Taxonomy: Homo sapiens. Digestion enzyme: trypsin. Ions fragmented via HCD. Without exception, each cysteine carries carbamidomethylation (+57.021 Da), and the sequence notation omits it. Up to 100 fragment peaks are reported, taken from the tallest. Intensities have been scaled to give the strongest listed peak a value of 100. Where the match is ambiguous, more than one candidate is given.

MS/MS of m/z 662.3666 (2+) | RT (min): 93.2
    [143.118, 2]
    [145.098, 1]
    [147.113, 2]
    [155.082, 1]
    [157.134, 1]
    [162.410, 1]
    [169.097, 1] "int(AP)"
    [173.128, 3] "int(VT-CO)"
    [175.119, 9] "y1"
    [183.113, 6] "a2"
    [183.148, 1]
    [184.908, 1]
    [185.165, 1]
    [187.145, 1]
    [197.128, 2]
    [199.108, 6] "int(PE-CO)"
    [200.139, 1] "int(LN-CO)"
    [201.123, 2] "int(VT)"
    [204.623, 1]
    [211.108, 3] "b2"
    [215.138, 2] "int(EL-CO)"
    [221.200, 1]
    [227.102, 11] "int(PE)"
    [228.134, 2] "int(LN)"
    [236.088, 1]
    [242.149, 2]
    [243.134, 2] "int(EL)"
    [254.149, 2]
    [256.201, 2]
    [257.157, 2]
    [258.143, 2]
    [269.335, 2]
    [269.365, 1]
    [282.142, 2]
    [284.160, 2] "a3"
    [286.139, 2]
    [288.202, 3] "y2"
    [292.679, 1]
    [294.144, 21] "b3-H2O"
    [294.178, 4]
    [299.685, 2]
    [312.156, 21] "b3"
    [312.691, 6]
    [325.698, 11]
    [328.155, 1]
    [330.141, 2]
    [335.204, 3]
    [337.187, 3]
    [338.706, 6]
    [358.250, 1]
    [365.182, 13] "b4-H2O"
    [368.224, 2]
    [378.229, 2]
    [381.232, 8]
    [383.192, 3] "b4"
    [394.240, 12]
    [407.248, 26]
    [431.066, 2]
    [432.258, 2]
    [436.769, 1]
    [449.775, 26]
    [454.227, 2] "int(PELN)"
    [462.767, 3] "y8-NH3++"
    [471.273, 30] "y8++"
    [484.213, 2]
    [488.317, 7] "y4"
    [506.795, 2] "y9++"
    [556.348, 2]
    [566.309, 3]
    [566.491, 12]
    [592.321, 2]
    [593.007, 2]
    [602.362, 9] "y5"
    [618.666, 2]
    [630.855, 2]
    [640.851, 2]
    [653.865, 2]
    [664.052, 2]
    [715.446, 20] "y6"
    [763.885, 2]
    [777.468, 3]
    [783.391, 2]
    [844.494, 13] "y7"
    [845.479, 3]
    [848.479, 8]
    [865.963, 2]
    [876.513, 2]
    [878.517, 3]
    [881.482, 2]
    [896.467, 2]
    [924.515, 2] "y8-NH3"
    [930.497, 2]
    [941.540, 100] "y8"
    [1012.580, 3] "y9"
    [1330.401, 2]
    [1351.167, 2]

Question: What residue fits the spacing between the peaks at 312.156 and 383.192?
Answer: The spacing of 71.036 matches alanine (A), whose residue mass is 71.037.

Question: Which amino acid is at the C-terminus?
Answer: That is arginine (R).

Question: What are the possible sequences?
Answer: (-17.03)-QVTAPELNSIIR
Confidence: 0.99
Competing matches: n/a